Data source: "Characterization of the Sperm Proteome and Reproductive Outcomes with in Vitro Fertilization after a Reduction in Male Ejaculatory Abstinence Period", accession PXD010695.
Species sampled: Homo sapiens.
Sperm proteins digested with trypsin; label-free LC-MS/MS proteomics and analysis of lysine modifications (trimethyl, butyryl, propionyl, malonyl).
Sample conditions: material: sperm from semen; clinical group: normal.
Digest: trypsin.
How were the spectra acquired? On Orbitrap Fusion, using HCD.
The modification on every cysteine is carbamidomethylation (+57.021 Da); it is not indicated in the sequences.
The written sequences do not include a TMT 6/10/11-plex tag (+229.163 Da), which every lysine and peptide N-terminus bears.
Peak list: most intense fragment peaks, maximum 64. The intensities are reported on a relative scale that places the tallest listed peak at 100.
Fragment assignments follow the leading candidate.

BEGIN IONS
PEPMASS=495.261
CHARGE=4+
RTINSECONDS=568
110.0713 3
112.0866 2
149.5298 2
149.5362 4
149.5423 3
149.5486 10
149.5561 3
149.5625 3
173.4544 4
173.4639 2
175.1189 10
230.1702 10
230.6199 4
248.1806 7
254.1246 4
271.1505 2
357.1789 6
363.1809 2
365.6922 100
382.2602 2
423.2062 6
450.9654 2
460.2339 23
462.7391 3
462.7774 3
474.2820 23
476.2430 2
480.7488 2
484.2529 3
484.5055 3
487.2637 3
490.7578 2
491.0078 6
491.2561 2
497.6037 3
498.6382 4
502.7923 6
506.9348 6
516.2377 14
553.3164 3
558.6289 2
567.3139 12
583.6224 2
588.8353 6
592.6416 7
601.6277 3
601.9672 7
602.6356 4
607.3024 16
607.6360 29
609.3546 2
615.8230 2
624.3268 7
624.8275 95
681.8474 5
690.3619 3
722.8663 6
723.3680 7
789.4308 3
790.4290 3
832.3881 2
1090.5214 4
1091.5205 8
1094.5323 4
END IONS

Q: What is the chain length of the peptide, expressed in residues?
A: A total of 14 residues.

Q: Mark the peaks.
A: 365.6922 is y6^2; 624.8275 is b8^2; 460.2339 is y4; 474.2820 is b5^2; 516.2377 is y9^2; 567.3139 is b7^2; 230.1702 is cleaved tag; 175.1189 is y1; 601.9672 is b13^3; 423.2062 is y7^2; 491.0078 is p-NH3^4; 357.1789 is y6-NH3^2; 506.9348 is b10^3; 502.7923 is b6^2; 681.8474 is b9^2; 230.6199 is y4^2; 491.2561 is p-NH3^4 M+1; 112.0866 is imm. R-NH3; 490.7578 is p-H2O^4; 363.1809 is y3; 615.8230 is b8-H2O^2; 271.1505 is int. NR

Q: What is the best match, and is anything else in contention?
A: {"STKGDGEDNRPGMR": "99%"}

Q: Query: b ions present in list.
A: b5, b6, b7, b8, b9, b10 and b13.

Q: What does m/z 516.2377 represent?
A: It is y9^2 at m/z 516.2377: the last 9 residues (GEDNRPGMR), charge 2+.

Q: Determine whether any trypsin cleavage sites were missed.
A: Missed after K3; count 1.